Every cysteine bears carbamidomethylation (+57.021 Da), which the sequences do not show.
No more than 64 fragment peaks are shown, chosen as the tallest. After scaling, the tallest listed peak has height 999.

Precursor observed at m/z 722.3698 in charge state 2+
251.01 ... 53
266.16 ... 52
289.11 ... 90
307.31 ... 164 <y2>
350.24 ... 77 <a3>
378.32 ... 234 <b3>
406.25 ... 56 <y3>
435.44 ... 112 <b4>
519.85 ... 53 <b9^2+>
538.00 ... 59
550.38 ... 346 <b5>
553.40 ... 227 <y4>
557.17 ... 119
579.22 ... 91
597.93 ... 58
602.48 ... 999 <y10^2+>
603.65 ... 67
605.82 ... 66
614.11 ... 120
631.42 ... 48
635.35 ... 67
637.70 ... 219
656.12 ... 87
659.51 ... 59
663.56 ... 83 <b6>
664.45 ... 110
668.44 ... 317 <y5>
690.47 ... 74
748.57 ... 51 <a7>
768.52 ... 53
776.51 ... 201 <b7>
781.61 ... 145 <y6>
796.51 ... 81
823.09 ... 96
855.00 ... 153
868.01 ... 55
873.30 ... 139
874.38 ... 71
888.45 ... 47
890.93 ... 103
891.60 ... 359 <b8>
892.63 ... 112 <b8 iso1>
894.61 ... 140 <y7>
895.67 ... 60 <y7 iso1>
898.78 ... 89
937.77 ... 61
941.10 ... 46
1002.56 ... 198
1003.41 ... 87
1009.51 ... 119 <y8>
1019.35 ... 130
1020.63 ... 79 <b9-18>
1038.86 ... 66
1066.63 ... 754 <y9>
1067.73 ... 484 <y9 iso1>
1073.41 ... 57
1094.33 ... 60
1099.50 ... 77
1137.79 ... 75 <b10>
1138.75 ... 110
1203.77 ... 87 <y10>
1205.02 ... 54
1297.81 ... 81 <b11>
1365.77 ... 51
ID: (+27.99)-VLHGDLIDFVCK
Probability: 0.85
Molecular formula: C65H102N16O19S | Matched intensity: 62% | Bond coverage: 10 of 11 | From protein: Coagulation factor XIII B chain (F13B, P05160) | Location: 476-487 | Observed mass: 1442.725 Da | Residues whose order the peaks leave open: V1-L2

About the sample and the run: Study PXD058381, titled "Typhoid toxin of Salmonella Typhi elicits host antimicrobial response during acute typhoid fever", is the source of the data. The sample under study is from Homo sapiens. enzyme=trypsin. Spectra from LTQ Orbitrap Elite, fragmentation method CID. Fragments were measured at unit resolution, so match them within 0.5 m/z.